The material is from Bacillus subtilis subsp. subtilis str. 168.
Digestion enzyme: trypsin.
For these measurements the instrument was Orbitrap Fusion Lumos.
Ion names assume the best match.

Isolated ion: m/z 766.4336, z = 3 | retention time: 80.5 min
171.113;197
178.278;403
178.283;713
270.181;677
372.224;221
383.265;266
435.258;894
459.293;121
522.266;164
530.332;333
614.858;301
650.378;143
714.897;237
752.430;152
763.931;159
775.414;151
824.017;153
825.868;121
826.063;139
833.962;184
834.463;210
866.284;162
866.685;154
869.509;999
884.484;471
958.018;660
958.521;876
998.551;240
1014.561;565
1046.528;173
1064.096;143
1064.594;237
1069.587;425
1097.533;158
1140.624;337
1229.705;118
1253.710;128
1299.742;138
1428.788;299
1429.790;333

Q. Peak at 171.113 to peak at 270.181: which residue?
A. They sit 99.068 apart, and that matches valine (V) (residue mass 99.068).

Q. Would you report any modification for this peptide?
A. None to report.

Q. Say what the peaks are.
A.
y4	459.293
y8	869.509
y8 2+	435.258
y9 +E	998.551
y10 +A	1069.587
y11 +A	1140.624
y12 +L	1253.710
y14 2+ +LH	752.430
y15 2+ +Y	833.962
y17 2+ +FT	958.018
y18 2+ +L	1014.561
y19 2+ +V	1064.096
b2 +GL	171.113
b3 +V	270.181
b4 +L	383.265
b5 +F	530.332
b11 2+	614.858
b12 +A	1299.742
b12 2+	650.378
b13 +E	1428.788
b13 2+	714.897
b16 2+ +PEL	884.484
y15 2+ isotope	834.463
y17 2+ isotope	958.521
y19 2+ isotope	1064.594
b13 isotope	1429.790

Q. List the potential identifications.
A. GLVLFTYLHLAAEPELAQALK [very high]

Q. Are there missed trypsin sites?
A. There are none.

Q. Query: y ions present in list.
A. y4, y8, y9, y10, y11, y12, y14, y15, y17, y18 and y19.